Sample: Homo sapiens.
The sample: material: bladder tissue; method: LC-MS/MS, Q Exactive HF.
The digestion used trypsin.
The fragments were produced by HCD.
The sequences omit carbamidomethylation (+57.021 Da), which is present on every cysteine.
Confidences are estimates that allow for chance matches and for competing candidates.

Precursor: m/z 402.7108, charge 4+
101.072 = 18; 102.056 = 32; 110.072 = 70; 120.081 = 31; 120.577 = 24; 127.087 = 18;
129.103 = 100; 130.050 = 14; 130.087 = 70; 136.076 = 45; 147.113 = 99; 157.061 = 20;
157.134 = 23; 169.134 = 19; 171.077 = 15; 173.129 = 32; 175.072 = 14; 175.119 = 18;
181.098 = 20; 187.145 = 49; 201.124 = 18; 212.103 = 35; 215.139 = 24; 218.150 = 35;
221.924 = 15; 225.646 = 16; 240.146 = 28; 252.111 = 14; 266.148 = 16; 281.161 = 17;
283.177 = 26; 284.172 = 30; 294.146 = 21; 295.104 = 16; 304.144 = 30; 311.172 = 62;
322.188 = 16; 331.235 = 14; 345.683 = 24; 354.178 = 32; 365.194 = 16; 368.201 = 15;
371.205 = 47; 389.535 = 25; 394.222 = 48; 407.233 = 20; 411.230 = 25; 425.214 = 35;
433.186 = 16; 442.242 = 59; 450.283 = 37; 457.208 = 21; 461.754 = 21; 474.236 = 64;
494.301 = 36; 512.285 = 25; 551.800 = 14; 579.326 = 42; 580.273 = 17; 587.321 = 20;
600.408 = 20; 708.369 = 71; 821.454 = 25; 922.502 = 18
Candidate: KQNAPM[+15.9949]TLEEFRK (confidence 99%)
Error: +0.2 ppm; Matched intensity: 43%; Bonds covered: 8 of 12; Protein match: Golgi-specific brefeldin A-resistance guanine nucleotide exchange factor 1 (GBF1, Q92538); Position in protein: 845-857; Species: Homo sapiens; Neutral mass: 1606.814 Da; Order not fixed by the main ion series: K1-N3, P5-M6, F11-R12
Marked peaks:
101.072 = 18 (Imm-Q); 102.056 = 32 (Imm-E); 110.072 = 70 (?); 120.081 = 31 (Imm-F); 120.577 = 24 (?); 127.087 = 18 (?);
129.103 = 100 (y1-H2O); 130.050 = 14 (?); 130.087 = 70 (y1-NH3); 136.076 = 45 (?); 147.113 = 99 (y1); 157.061 = 20 (?);
157.134 = 23 (?); 169.134 = 19 (?); 171.077 = 15 (?); 173.129 = 32 (?); 175.072 = 14 (?); 175.119 = 18 (?);
181.098 = 20 (?); 187.145 = 49 (?); 201.124 = 18 (?); 212.103 = 35 (?); 215.139 = 24 (?); 218.150 = 35 (?);
221.924 = 15 (?); 225.646 = 16 (y3(2+)); 240.146 = 28 (?); 252.111 = 14 (?); 266.148 = 16 (?); 281.161 = 17 (y4-H2O(2+));
283.177 = 26 (?); 284.172 = 30 (?); 294.146 = 21 (?); 295.104 = 16 (?); 304.144 = 30 (?); 311.172 = 62 (?);
322.188 = 16 (?); 331.235 = 14 (?); 345.683 = 24 (y5-H2O(2+)); 354.178 = 32 (b3-NH3); 365.194 = 16 (?); 368.201 = 15 (?);
371.205 = 47 (b3); 389.535 = 25 (y9(3+)); 394.222 = 48 (?); 407.233 = 20 (?); 411.230 = 25 (y6(2+)); 425.214 = 35 (b4-NH3);
433.186 = 16 (?); 442.242 = 59 (b4); 450.283 = 37 (y3); 457.208 = 21 (?); 461.754 = 21 (y7(2+)); 474.236 = 64 (?);
494.301 = 36 (?); 512.285 = 25 (?); 551.800 = 14 (?); 579.326 = 42 (y4); 580.273 = 17 (?); 587.321 = 20 (?);
600.408 = 20 (?); 708.369 = 71 (y5); 821.454 = 25 (y6); 922.502 = 18 (y7)